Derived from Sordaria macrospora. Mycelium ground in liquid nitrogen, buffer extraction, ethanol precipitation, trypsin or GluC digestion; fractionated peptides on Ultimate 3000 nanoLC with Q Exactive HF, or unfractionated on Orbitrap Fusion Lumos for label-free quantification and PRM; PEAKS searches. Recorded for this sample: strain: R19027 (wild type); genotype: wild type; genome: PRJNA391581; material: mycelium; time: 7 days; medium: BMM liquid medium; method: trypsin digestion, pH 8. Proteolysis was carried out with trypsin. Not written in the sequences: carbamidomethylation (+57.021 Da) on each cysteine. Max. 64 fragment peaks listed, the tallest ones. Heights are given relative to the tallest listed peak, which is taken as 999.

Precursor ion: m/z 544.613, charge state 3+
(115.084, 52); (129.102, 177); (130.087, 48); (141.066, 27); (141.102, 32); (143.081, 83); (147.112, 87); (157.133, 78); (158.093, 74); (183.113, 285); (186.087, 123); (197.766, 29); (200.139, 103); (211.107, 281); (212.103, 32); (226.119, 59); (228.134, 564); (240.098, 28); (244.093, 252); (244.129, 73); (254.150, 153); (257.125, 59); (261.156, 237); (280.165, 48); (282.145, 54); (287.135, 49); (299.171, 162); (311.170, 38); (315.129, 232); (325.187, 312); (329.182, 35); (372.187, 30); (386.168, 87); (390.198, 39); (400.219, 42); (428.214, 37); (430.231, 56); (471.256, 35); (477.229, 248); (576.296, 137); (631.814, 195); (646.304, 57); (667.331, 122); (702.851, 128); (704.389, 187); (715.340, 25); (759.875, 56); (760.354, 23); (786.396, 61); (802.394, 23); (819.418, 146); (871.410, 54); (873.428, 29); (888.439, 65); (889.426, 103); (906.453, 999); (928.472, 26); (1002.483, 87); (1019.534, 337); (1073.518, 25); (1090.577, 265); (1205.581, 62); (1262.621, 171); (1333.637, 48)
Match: LNAAGDAISDKVSENK
How sure: near certain, 99%
Other candidates: n/a
Modifications: none
Molecular formula: C67H114N20O27
Calculated mass: 1630.8162 Da
Share of listed intensity explained: 75%
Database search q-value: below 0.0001
Neutral mass: 1630.817 Da
Marked peaks: y1 147.112, y2 261.156, y3 390.198, y4 477.229, y5 576.296, y6 704.389, y7 819.418, y8 906.453, y9 1019.534, y10 1090.577, y12 1262.621, y12++ 631.814, y13++ 667.331, y14++ 702.851, y15++ 759.875, b2 228.134, b3 299.171, y1-H2O 129.102, y1-NH3 130.087, y2-NH3 244.129, y3-H2O 372.187, y7-NH3 802.394, y8-H2O 888.439, y8-NH3 889.426, b2-NH3 211.107, b3-NH3 282.145, a2 200.139, int AA 143.081, int NA-CO 158.093, int NA 186.087, int EN 244.093, int NAA 257.125, int AAGD 315.129, int SDKV 430.231